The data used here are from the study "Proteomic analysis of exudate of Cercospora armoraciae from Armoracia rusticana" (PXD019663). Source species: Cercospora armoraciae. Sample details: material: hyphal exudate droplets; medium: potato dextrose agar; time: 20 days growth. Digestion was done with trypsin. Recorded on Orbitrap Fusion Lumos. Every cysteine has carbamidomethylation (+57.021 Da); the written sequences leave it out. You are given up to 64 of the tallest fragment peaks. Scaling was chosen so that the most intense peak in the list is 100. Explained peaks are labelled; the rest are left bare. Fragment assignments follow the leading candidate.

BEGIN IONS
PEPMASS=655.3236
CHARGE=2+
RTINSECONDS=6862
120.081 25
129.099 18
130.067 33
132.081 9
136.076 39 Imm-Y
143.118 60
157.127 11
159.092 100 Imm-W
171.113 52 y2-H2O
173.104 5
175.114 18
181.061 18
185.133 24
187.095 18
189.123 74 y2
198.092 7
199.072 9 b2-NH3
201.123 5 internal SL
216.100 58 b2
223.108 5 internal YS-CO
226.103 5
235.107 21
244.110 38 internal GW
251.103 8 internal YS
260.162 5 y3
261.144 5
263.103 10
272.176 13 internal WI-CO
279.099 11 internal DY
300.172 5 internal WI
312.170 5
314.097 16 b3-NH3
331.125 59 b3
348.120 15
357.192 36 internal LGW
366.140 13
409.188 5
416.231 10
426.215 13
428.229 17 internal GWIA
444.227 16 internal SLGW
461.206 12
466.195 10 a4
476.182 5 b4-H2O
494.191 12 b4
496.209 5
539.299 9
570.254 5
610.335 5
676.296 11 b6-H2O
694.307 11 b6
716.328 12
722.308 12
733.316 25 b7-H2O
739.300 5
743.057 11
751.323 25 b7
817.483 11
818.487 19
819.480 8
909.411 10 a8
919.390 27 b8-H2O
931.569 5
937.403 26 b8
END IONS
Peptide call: SQDYSLGWIAVA
Probability correct: 99%
Alternative assignments: none found
Modifications: none | Chemical formula: C60H88N14O19 | Calculated monoisotopic mass: 1308.6350 Da | Mass error: -1.8 ppm | Cleavages seen: 8 of 11 | Order taken from the database: S1-Q2, S5-L6, V11-A12